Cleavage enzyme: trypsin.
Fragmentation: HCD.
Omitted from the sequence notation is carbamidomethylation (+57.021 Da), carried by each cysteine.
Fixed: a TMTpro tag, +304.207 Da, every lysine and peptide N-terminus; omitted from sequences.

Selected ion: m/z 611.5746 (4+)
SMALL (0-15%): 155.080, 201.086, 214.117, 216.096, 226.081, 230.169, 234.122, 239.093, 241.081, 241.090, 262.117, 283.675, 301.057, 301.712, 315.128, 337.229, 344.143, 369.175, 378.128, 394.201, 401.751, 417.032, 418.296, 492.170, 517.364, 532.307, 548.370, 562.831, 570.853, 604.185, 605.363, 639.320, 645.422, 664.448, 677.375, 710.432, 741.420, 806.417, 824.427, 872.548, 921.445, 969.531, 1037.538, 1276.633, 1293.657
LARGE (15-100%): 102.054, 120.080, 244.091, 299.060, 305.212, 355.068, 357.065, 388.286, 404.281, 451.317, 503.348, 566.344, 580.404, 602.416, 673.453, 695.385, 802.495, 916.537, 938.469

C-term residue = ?
K = lysine.

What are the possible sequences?
1. VVVAENFDDIVNEEDK (0.99)

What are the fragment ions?
y1 451.317 | y2 566.344 | y2^2 283.675 | y3 695.385 | y4 824.427 | y5 938.469 | y6 1037.538 | b1 404.281 | b2 503.348 | b3 602.416 | b4 673.453 | b5 802.495 | b6 916.537 | b9 1293.657 | y3-18 677.375 | y4-18 806.417 | b9-17 1276.633 | internal AE 201.086 | internal VN 214.117 | internal EN-28 216.096 | internal EN-18 226.081 | internal NF-28 234.122 | internal EN 244.091 | internal NF 262.117 | internal AEN 315.128 | internal DDI 344.143 | internal FDD 378.128 | internal NFDD 492.170 | imm. E 102.054 | imm. F 120.080 | cleaved tag 305.212

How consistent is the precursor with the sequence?
Using the theoretical m/z of 611.5767, one obtains an error of -3.4 ppm.

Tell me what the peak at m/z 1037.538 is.
You are looking at y6 at m/z 1037.538, which corresponds to the last 6 residues (VNEEDK), charge 1+.